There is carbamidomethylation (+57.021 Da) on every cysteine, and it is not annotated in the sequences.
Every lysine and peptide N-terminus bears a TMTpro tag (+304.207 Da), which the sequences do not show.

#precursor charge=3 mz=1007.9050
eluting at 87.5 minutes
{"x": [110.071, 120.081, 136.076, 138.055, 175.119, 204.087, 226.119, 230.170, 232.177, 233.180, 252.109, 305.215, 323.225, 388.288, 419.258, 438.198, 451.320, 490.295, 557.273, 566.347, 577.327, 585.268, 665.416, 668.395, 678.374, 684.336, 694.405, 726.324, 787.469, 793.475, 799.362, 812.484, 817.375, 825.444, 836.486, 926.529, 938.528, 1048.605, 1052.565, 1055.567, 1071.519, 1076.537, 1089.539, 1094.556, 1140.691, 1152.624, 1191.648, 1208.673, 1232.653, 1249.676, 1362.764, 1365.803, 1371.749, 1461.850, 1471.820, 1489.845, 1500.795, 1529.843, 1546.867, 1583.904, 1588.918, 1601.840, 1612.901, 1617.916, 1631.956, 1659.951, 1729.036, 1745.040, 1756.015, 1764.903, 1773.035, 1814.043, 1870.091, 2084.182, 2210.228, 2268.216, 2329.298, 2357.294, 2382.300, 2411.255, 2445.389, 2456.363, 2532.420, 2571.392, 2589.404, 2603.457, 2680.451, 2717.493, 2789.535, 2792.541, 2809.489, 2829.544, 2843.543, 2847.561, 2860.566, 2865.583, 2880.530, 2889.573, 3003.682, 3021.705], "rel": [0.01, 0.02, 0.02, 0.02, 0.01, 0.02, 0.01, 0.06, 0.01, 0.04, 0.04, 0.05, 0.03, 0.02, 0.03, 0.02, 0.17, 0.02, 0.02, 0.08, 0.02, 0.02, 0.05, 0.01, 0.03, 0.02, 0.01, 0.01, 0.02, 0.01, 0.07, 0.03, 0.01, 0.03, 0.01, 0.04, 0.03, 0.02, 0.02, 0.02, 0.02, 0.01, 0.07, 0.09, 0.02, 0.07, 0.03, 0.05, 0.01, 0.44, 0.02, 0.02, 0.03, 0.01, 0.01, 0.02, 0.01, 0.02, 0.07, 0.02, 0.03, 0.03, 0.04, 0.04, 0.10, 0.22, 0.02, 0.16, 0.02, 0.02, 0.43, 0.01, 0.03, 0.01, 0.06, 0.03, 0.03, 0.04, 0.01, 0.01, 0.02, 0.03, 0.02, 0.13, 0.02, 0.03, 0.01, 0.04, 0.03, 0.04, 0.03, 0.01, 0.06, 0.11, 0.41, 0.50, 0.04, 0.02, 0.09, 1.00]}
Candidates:
#1 NASTFINRPALGILPPENFVDK [secure]
Modifications: only the fixed ones
Calculated mass: 3020.6944 Da
Intensity explained: 61%
From protein: 4-aminobutyrate aminotransferase, mitochondrial (Abat, P50554)
Organism: Rattus norvegicus
Order not fixed by the main ion series: P9-L11
Annotation: 451.320 [y1]; 566.347 [y2]; 665.416 [y3]; 812.484 [y4]; 926.529 [y5]; 1055.567 [y6]; 1152.624 [y7]; 1249.676 [y8]; 1362.764 [y9]; 1814.043 [y14]; 2084.182 [y16]; 2445.389 [y19]; 2532.420 [y20]; 2603.457 [y21]; 419.258 [b1]; 490.295 [b2]; 577.327 [b3]; 678.374 [b4]; 825.444 [b5]; 938.528 [b6]; 1052.565 [b7]; 1208.673 [b8]; 1489.845 [b11]; 1546.867 [b12]; 1659.951 [b13]; 1773.035 [b14]; 1870.091 [b15]; 1048.605 [b17^2]; 2210.228 [b18]; 2357.294 [b19]; 2456.363 [b20]; 2571.392 [b21]; 1232.653 [y8-17]; 1191.648 [b8-17]; 1529.843 [b12-17]; 1756.015 [b14-17]; 1461.850 [a11]; 1631.956 [a13]; 1745.040 [a14]; 2329.298 [a19]; 3021.705 [prec]; 438.198 [PPEN internal]; 585.268 [PPENF internal]; 684.336 [PPENFV internal]; 120.081 [imm(F)]; 305.215 [intact tag]

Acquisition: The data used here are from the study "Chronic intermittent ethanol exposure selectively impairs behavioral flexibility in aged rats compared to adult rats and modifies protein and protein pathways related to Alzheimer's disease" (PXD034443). The sample analysed here came from Rattus norvegicus. Peptides were produced with trypsin as the protease. Run on Q Exactive HF.